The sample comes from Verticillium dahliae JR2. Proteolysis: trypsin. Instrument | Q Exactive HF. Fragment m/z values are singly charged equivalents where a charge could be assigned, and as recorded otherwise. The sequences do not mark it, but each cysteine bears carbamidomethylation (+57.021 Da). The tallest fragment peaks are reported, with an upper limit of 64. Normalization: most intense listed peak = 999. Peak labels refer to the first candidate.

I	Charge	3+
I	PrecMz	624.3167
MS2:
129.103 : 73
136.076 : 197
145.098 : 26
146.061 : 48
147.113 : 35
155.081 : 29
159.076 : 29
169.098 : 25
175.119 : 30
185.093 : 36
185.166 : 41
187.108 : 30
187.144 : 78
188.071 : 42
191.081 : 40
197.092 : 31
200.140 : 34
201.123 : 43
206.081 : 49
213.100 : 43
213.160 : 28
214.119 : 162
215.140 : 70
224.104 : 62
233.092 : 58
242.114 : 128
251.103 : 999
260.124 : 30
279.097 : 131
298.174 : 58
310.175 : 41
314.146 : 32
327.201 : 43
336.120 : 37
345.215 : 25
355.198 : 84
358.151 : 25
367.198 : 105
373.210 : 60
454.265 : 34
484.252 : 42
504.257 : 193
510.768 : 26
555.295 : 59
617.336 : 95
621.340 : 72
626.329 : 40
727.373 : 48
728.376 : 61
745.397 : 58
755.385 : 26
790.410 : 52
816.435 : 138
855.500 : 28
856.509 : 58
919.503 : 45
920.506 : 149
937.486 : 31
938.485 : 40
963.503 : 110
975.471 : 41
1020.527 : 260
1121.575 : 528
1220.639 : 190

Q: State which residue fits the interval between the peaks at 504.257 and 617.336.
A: Observed difference: 113.079. Matching residue: leucine or isoleucine (L/I). Residue mass: 113.084.

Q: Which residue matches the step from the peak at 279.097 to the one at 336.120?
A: The peaks are 57.023 apart, matching glycine (G) with residue mass 57.021.

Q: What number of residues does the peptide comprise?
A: 17 amino acid residues.

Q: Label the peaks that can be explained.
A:
251.103	a2
1121.575	y10
1020.527	y9
136.076	immonium Y
504.257	y4
1220.639	y11
816.435	y7
279.097	b2
242.114	GTT-18 internal
963.503	y8
367.198	y3
617.336	y5
187.144	TL-28 internal
129.103	y1-18
215.140	TL internal
728.376	y6-17
373.210	y6^2
745.397	y6
201.123	VT internal
185.166	LV-28 internal
310.175	y2
336.120	b3
147.113	y1
260.124	GTT internal
159.076	GT internal
213.160	LV internal
510.768	y9^2
358.151	HGY internal

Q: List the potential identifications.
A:
1. DYGTTLVTGFAQIHGYK | confident

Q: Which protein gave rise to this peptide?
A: methylcrotonoyl-CoA carboxylase (BJF96_g7895, A0AA44WDG7), residues 404 to 420 (other genes whose proteins hold it: 1).

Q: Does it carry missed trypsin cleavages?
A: Zero.

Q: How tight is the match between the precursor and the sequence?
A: Calculated m/z: 624.3160; error: +1.2 ppm.

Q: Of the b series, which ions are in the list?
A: b2 and b3.